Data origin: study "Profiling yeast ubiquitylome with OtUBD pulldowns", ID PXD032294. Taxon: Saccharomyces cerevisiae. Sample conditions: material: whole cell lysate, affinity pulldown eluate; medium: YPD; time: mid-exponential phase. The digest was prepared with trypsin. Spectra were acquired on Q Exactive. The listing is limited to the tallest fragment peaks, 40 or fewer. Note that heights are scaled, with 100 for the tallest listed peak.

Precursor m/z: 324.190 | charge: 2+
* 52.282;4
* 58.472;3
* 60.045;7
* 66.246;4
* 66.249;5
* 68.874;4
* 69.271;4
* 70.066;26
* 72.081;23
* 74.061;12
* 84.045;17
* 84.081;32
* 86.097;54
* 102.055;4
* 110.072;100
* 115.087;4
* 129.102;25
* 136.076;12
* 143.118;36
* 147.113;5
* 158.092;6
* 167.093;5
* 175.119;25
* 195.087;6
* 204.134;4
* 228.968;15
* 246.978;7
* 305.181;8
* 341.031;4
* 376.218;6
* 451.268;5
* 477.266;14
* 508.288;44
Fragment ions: y1+ at 147.113; y2+ at 204.134; y3+ at 305.181; y4+ at 376.218; y5+ at 477.266; y1-H2O+ at 129.102; a2+ at 143.118; T immonium at 74.061; K-NH3 immonium at 84.081; L/I immonium at 86.097
Likeliest peptide: GLTATGK (confidence 0.99)
Monoisotopic mass: 646.3650 Da; Matched intensity: 37%